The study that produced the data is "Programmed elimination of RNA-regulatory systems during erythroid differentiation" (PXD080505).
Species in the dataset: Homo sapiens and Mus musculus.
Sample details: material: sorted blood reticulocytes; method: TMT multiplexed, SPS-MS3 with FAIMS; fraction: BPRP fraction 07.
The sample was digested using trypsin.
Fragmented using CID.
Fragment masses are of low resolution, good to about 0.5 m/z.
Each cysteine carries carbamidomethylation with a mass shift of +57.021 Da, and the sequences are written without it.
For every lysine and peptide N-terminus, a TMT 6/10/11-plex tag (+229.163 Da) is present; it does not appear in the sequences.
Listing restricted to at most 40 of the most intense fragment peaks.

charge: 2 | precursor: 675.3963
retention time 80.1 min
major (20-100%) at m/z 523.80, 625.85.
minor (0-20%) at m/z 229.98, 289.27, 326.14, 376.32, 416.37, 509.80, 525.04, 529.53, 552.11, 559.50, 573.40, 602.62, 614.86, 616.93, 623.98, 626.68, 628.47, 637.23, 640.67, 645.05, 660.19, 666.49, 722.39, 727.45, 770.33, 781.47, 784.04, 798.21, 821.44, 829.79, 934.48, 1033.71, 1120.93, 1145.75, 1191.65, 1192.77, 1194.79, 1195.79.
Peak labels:
y7	722.39
y8	821.44
y9	934.48
y10	1033.71
b2	416.37
b3	529.53
b4	628.47
b5	727.45
b9	1145.75
a1	289.27
prec-H2O^2	666.49
Rank 1: SVLVVAPEVSV with a sodium ion in place of a proton (+21.982 Da) (unlocalised) (0.90)
Protein match: Protein 4.2 (Epb42, P49222)
Protein positions: 681-691